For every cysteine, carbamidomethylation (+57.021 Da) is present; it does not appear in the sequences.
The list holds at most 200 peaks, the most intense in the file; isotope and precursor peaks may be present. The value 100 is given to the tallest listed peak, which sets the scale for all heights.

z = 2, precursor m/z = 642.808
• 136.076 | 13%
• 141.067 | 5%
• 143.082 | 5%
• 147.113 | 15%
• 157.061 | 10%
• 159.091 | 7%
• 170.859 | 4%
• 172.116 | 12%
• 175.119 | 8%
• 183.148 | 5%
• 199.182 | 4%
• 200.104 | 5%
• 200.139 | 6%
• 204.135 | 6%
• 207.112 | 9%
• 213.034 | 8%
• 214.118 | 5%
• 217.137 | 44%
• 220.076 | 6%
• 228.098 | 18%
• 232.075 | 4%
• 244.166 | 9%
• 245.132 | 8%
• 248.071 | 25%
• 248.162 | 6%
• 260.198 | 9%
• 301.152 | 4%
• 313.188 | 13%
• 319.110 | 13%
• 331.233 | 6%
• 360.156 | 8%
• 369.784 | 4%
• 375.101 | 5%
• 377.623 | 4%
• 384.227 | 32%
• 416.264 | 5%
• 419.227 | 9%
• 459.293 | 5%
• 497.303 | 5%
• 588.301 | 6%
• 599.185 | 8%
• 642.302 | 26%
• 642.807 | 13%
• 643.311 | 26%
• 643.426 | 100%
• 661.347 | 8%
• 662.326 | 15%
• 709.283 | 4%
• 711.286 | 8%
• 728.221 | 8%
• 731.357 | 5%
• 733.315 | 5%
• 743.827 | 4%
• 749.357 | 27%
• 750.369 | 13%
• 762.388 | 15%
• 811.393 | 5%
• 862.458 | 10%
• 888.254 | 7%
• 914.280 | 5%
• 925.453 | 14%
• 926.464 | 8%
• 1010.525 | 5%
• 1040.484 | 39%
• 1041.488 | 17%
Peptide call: MIDYTNMLQR
Posterior probability: 99%
Competing matches: -
Elemental formula: C54H89N15O17S2
Matched intensity: 26%
Cleavages seen: 6 of 9
Neutral mass: 1283.601 Da
Order not shown by the fragments: M1-I2, N6-M7, L8-Q9
Fragment annotation: 136.076 imm Y, 175.119 y1, 217.137 a2, 245.132 b2, 360.156 b3, 416.264 y3, 642.807 precursor 2+, 661.347 y5, 762.388 y6, 925.453 y7, 926.464 y7 iso1, 1040.484 y8, 1041.488 y8 iso1

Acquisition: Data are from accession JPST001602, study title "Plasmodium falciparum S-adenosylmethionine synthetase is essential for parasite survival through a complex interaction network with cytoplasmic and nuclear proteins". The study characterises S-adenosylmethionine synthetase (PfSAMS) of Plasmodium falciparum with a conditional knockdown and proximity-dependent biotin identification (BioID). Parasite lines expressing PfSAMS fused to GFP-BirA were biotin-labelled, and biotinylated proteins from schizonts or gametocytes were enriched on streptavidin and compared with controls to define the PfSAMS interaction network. Proteins were digested with trypsin. Ions fragmented via HCD.